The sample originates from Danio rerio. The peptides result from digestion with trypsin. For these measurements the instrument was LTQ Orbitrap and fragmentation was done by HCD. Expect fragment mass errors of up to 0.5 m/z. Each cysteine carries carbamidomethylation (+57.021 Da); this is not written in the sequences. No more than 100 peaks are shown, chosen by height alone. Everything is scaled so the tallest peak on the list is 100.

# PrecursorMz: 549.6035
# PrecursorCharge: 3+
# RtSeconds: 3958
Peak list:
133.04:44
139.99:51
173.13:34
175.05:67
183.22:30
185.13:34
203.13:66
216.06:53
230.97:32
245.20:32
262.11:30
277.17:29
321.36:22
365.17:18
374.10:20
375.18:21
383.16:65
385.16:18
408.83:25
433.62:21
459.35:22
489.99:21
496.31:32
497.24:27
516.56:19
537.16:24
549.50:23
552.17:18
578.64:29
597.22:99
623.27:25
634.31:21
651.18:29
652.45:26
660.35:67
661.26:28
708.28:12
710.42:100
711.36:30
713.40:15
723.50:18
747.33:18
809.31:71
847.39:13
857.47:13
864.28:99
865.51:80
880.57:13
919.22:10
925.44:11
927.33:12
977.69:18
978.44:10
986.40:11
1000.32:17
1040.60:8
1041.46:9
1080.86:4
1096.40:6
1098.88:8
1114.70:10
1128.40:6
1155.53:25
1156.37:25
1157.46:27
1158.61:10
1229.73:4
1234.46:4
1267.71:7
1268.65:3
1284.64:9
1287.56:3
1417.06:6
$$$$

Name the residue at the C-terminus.
R = arginine.

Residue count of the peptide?
14 residues.

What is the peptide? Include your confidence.
SQFEDCAVLTIAHR
Confidence: 0.99

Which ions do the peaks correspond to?
m/z 175.05: y1+
m/z 216.06: b2+
m/z 365.17: y3-H2O+
m/z 383.16: y3+
m/z 496.31: y4+
m/z 578.64: y10++
m/z 597.22: y5+
m/z 710.42: y6+
m/z 711.36: y6+ isotope
m/z 809.31: y7+
m/z 880.57: y8+
m/z 1040.60: y9+
m/z 1155.53: y10+
m/z 1284.64: y11+

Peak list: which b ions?
b2.

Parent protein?
ABC-type glutathione-S-conjugate transporter (abcc6a, E7F118), residues 1450 to 1463.